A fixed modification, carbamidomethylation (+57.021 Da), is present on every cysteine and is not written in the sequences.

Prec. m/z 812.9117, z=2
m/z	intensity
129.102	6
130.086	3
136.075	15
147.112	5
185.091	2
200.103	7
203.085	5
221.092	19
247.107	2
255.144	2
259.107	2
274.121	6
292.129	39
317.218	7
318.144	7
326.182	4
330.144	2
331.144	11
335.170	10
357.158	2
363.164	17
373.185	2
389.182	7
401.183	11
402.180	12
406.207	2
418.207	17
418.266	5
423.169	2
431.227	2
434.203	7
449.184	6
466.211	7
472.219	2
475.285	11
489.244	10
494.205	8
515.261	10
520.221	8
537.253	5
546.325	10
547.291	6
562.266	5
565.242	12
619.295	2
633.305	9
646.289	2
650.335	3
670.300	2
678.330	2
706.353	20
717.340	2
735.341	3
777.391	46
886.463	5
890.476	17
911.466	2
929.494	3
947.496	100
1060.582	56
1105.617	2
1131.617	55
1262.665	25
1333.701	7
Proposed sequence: YGAAMALGIACAGTGLK
Probability: 99%
Calculated monoisotopic mass: 1623.8113 Da | Mass error: -1.5 ppm | Cleavages seen: 14 of 16 | Protein's organism: Nezara viridula | Precursor neutral mass: 1623.809 Da
Explained peaks: 129.102 y1-H2O | 130.086 y1-NH3 | 136.075 immonium Y | 147.112 y1 | 200.103 internal-GAA | 203.085 b2-H2O | 221.092 b2 | 274.121 b3-H2O | 292.129 b3 | 317.218 y3 | 331.144 internal-GAAM | 335.170 a4 | 363.164 b4 | 402.180 internal-GIAC | 418.266 y4 | 466.211 a5 | 475.285 y5 | 494.205 b5 | 546.325 y6 | 565.242 b6 | 650.335 a7 | 678.330 b7 | 706.353 y7 | 717.340 b8-H2O | 735.341 b8 | 777.391 y8 | 890.476 y9 | 929.494 y10-H2O | 947.496 y10 | 1060.582 y11 | 1131.617 y12 | 1262.665 y13 | 1333.701 y14

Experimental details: The sample originates from Nezara viridula. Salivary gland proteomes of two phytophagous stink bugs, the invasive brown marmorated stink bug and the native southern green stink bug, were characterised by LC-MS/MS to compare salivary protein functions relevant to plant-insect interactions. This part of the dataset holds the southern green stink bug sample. Experimental condition: material: salivary glands; sex and stage: mature female; extract: soluble protein extract, trypsin digest. Proteolysis: trypsin. Tandem mass spectra were obtained on Q Exactive Plus.